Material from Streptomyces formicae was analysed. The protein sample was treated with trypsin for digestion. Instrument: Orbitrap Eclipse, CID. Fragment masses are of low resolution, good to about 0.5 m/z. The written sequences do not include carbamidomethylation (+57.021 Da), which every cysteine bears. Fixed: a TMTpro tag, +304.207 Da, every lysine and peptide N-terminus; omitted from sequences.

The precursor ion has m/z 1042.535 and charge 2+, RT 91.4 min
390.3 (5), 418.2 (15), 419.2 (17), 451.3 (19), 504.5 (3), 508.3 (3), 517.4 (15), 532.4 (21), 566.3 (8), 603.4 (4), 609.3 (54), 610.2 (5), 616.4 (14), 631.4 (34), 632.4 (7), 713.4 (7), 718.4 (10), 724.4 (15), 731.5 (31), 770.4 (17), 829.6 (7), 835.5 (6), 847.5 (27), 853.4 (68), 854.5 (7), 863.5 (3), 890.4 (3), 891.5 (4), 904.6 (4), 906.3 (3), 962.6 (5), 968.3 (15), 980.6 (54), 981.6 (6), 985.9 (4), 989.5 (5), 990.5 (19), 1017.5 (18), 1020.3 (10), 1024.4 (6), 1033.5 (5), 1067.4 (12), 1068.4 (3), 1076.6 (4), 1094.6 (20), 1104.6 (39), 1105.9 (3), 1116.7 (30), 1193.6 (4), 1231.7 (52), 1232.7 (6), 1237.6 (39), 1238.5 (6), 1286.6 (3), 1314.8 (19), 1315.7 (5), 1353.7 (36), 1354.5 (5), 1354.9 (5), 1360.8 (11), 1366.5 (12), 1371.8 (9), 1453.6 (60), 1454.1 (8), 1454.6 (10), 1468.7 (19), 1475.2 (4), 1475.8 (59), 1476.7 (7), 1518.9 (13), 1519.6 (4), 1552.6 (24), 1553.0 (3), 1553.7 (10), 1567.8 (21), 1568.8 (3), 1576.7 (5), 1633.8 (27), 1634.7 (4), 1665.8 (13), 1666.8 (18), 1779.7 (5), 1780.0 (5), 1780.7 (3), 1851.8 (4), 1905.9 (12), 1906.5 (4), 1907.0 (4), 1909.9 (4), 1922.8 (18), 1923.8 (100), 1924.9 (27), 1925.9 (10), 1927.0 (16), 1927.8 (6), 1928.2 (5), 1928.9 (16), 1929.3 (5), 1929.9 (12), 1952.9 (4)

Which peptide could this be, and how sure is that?
NLVSEGLVDEDTFWR
Probability correct: 0.99

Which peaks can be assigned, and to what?
508.3: y3, 609.3: y4, 724.4: y5, 853.4: y6, 968.3: y7, 1067.4: y8, 1237.6: y10, 1366.5: y11, 1453.6: y12, 1552.6: y13, 1665.8: y14, 419.2: b1, 532.4: b2, 631.4: b3, 718.4: b4, 847.5: b5, 904.6: b6, 1017.5: b7, 1116.7: b8, 1231.7: b9, 1360.8: b10, 1475.8: b11, 1576.7: b12, 1909.9: b14, 835.5: y6-H2O, 829.6: b5-H2O, 504.5: a2, 603.4: a3, 1033.5: p-H2O^2, 610.2: y4+i, 632.4: b3+i, 854.5: y6+i, 1068.4: y8+i, 1232.7: b9+i, 1238.5: y10+i, 1476.7: b11+i

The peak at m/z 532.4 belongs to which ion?
mz=532.4; ion=b2; description=the first 2 residues (NL), charge 1+

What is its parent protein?
Desferrioxamine E biosynthesis protein DesD, Siderophore synthetase superfamily, group C, Siderophore synthetase component, ligase (KY5_2924, A0A291Q8I5), residues 507 to 521.